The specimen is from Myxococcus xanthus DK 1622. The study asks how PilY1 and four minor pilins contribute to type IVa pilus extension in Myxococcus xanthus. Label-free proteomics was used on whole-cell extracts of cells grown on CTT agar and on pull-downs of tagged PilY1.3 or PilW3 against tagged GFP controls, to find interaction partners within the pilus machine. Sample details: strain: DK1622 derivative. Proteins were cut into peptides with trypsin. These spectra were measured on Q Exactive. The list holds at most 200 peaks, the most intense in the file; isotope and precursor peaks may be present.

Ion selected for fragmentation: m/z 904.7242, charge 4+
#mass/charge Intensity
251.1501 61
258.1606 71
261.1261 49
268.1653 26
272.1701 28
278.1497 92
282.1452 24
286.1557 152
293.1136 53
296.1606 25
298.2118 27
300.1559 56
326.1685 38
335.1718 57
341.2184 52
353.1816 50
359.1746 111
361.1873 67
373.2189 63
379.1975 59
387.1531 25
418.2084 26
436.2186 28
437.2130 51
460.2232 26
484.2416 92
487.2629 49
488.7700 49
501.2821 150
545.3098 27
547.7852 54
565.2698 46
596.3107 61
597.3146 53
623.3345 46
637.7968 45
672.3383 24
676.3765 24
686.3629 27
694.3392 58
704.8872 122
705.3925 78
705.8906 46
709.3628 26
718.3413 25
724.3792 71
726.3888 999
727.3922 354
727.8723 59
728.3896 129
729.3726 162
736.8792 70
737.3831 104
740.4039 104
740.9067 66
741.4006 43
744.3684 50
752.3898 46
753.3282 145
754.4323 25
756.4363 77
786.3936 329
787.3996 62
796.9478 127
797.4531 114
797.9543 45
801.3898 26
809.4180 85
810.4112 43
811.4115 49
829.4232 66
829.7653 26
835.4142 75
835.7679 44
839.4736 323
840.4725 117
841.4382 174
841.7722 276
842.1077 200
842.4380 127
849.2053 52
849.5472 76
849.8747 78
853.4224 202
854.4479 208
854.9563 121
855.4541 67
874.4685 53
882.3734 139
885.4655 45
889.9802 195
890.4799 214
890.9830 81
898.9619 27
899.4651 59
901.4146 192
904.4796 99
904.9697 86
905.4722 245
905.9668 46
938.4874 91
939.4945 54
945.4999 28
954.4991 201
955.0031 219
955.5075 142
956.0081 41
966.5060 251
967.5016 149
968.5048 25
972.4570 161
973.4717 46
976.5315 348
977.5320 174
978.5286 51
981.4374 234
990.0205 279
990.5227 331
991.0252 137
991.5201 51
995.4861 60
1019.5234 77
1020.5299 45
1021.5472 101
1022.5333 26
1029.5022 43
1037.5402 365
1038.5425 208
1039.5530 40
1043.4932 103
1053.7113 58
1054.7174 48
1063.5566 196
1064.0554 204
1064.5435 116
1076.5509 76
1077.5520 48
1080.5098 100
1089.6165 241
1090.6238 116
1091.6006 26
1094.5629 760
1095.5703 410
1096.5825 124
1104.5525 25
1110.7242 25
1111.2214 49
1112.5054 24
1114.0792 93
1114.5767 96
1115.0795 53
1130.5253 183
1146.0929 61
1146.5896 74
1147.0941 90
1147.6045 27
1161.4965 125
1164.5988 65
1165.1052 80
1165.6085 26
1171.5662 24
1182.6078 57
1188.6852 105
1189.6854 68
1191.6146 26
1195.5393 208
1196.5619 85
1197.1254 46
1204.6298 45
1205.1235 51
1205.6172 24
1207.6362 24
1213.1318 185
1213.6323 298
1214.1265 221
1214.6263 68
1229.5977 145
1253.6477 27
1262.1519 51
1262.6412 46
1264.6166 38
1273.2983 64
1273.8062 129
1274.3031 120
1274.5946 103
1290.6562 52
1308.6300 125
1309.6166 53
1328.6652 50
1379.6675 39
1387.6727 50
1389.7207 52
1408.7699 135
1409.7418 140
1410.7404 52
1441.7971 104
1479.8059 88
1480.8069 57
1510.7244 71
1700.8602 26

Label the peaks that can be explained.
internal LH = 251.1501; a2 = 258.1606; internal PPT-H2O = 278.1497; internal PTT-H2O = 282.1452; b2 = 286.1557; internal PPT = 296.1606; internal PTT = 300.1559; internal GPPT = 353.1816; y3 = 373.2189; internal AEAD = 387.1531; b7-H2O(2+) = 418.2084; y4 = 487.2629; y9(2+) = 488.7700; y10(2+) = 545.3098; b10(2+) = 547.7852; b11(2+) = 596.3107; b5 = 623.3345; y12(2+) = 676.3765; b13-H2O(2+) = 686.3629; y13(2+) = 704.8872; y13(2+) isotope = 705.3925; y13(2+) 2nd isotope = 705.8906; b6 = 724.3792; y7 = 726.3888; y7 isotope = 727.3922; y7 2nd isotope = 728.3896; b14-H2O(2+) = 736.8792; b14-H2O(2+) isotope = 737.3831; y14(2+) = 740.4039; y14(2+) isotope = 740.9067; y15(2+) = 796.9478; y15(2+) isotope = 797.4531; y15(2+) 2nd isotope = 797.9543; b15-H2O(2+) = 810.4112; b7-H2O = 835.4142; y8 = 839.4736; y8 isotope = 840.4725; y24(3+) = 841.4382; y24(3+) isotope = 841.7722; y24(3+) 2nd isotope = 842.1077; y24(3+) 3rd isotope = 842.4380; b7 = 853.4224; y17(2+) = 889.9802; y17(2+) isotope = 890.4799; y17(2+) 2nd isotope = 890.9830; y18-H2O(2+) = 945.4999; y18(2+) = 954.4991; y18(2+) isotope = 955.0031; y18(2+) 2nd isotope = 955.5075; y18(2+) 3rd isotope = 956.0081; b8 = 966.5060; b8 isotope = 967.5016; b8 2nd isotope = 968.5048; y9 = 976.5315; y9 isotope = 977.5320; y9 2nd isotope = 978.5286; y19(2+) = 990.0205; y19(2+) isotope = 990.5227; y19(2+) 2nd isotope = 991.0252; y19(2+) 3rd isotope = 991.5201; b9-H2O = 1019.5234; b9-H2O isotope = 1020.5299; b9 = 1037.5402; b9 isotope = 1038.5425; b9 2nd isotope = 1039.5530; y20(2+) = 1063.5566; y20(2+) isotope = 1064.0554; b10-H2O = 1076.5509; b10-H2O isotope = 1077.5520; y10 = 1089.6165; y10 isotope = 1090.6238; b10 = 1094.5629; b10 isotope = 1095.5703; b10 2nd isotope = 1096.5825; b21(2+) = 1104.5525; y21(2+) = 1114.0792; y21(2+) isotope = 1114.5767; y21(2+) 2nd isotope = 1115.0795; y22(2+) = 1164.5988; y22(2+) isotope = 1165.1052; y22(2+) 2nd isotope = 1165.6085; y11 = 1188.6852; y11 isotope = 1189.6854; b11 = 1191.6146; y23(2+) = 1213.1318; y23(2+) isotope = 1213.6323; y23(2+) 2nd isotope = 1214.1265; y23(2+) 3rd isotope = 1214.6263; b13 = 1389.7207; y13 = 1408.7699; y14 = 1479.8059; y14 isotope = 1480.8069

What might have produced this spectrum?
VWVTHTELAGPPTTFAEADLAGYVLHLPAANPTR
Match confidence: very strong

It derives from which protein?
Lipoprotein (MXAN_3102, Q1D7R8), residues 241 to 274.